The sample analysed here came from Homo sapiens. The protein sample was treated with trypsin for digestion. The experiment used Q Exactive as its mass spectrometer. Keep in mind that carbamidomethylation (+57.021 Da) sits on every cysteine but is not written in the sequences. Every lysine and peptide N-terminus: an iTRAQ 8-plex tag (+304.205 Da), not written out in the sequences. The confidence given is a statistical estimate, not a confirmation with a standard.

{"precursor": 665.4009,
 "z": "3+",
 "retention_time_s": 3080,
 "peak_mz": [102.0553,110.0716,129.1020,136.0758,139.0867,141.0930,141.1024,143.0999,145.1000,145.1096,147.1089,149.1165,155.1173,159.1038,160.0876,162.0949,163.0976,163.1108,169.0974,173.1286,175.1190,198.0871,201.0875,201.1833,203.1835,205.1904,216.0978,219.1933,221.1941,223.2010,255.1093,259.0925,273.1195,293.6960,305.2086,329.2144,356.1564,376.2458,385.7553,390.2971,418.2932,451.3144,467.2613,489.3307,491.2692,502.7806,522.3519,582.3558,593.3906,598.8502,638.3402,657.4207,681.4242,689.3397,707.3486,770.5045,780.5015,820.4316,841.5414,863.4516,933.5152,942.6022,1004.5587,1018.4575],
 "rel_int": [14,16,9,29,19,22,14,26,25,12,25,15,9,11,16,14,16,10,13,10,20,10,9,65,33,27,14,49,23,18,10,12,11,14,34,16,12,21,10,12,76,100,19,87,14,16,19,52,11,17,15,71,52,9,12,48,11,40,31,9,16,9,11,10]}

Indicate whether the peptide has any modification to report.
Nope.

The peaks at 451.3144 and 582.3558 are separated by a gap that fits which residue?
The difference is 131.0414, which corresponds to methionine (M), residue mass 131.0405.

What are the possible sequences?
LAPALATGNTVVMK
Assignment confidence: firm

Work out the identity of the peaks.
255.1093 = internal-TGN-H2O; 273.1195 = internal-TGN; 305.2086 = cleaved tag; 390.2971 = a1; 418.2932 = b1; 451.3144 = y1; 489.3307 = b2; 582.3558 = y2; 657.4207 = b4; 681.4242 = y3; 770.5045 = b5; 841.5414 = b6
Likely also present: AEDSLLAAEEAAAK, charge 3, m/z 666.37; its peaks: 522.3519 = y2; 593.3906 = y3; 707.3486 = b4; 820.4316 = b5; 933.5152 = b6; 1004.5587 = b7